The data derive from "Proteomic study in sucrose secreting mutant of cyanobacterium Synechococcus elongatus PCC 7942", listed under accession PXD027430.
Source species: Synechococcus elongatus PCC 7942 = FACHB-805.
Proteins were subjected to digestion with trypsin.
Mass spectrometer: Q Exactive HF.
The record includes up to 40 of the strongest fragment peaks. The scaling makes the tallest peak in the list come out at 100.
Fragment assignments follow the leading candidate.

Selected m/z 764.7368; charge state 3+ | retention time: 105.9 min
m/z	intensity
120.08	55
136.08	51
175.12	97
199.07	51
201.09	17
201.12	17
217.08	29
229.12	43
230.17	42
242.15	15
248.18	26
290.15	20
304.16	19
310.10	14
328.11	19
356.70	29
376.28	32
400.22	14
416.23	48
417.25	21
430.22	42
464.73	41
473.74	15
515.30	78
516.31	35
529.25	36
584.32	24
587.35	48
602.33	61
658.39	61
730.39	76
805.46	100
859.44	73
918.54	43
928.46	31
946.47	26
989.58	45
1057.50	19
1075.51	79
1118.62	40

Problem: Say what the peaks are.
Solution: 175.12 [y1]; 304.16 [y2]; 417.25 [y3]; 516.31 [y4]; 587.35 [y5]; 658.39 [y6]; 805.46 [y7]; 918.54 [y8]; 989.58 [y9]; 1118.62 [y10]; 416.23 [b2]; 515.30 [b3]; 602.33 [b4]; 730.39 [b5]; 859.44 [b6]; 946.47 [b7]; 1075.51 [b8]; 400.22 [y3-NH3]; 584.32 [b4-H2O]; 928.46 [b7-H2O]; 1057.50 [b8-H2O]; 199.07 [int ES-H2O]; 201.09 [int EA]; 201.12 [int EV-CO]; 217.08 [int ES]; 229.12 [int EV]; 242.15 [int AAV]; 290.15 [int FAA]; 120.08 [immonium F]; 230.17 [tag ion]

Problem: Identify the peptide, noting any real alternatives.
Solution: [TMT6plex]-ADVSQESEVEALFAAVIER (prob. 99%)

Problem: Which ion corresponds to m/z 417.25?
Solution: At m/z 417.25: y3, corresponding to the last 3 residues (IER), charge 1+.

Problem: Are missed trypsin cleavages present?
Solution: None present.